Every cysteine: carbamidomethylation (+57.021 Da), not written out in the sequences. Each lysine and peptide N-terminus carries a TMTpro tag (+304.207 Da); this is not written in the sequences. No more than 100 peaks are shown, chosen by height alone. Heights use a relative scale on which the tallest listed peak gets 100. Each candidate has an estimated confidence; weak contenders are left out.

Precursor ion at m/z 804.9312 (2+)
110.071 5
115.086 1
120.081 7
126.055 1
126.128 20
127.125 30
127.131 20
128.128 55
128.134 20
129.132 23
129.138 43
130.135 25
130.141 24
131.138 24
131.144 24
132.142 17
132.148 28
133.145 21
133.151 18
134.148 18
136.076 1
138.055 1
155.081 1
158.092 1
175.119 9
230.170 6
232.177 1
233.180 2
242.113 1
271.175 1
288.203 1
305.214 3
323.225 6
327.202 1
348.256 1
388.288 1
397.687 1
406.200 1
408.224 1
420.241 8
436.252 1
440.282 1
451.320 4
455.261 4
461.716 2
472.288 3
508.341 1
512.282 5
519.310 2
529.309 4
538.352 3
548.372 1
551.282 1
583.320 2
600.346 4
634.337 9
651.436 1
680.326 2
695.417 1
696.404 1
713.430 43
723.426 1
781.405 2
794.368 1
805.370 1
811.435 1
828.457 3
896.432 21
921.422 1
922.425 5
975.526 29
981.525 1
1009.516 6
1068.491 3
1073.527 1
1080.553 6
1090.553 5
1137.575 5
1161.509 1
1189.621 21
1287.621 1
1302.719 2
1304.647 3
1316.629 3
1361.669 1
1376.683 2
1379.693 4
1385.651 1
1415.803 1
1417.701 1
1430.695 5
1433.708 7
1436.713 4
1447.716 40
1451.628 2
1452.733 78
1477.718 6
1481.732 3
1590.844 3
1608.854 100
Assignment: DVDFDIAGPSIR, near certain, 99%
Calculated mass: 1607.8480 Da | Intensity explained: 76% | Bond coverage: 10 of 11 | From protein: Non-selective voltage-gated ion channel VDAC1 (Vdac1, Q9Z2L0) | Position in protein: 128-139 | Species: Rattus norvegicus | Termini: one end was not made by the enzyme
Labelled peaks: imm. F (120.08); reporter ion (126.13); reporter ion (127.13); reporter ion (127.13); reporter ion (128.13); reporter ion (128.13); reporter ion (129.13); reporter ion (129.14); reporter ion (130.14); reporter ion (130.14); reporter ion (131.14); reporter ion (131.14); reporter ion (132.14); reporter ion (132.15); reporter ion (133.15); reporter ion (133.15); reporter ion (134.15); y1-NH3 (158.09); y1 (175.12); int GPS (242.11); y2-NH3 (271.18); y2 (288.20); cleaved tag (305.21); b1 (420.24); y4-NH3 (455.26); y4 (472.29); y5-NH3 (512.28); b2 (519.31); y5 (529.31); y6-NH3 (583.32); y6 (600.35); b3 (634.34); y7-H2O (695.42); y7-NH3 (696.40); y7 (713.43); b4 (781.41); y8-NH3 (811.44); y8 (828.46); b5 (896.43); y9 (975.53); a6 (981.53); b6 (1009.52); y10-NH3 (1073.53); b7 (1080.55); y10 (1090.55); b8 (1137.58); y11 (1189.62); prec (1608.85)

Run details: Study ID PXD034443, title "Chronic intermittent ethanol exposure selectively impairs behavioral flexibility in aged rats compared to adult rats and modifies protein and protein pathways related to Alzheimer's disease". Organism: Rattus norvegicus. The protease used was trypsin. Instrument = Q Exactive HF.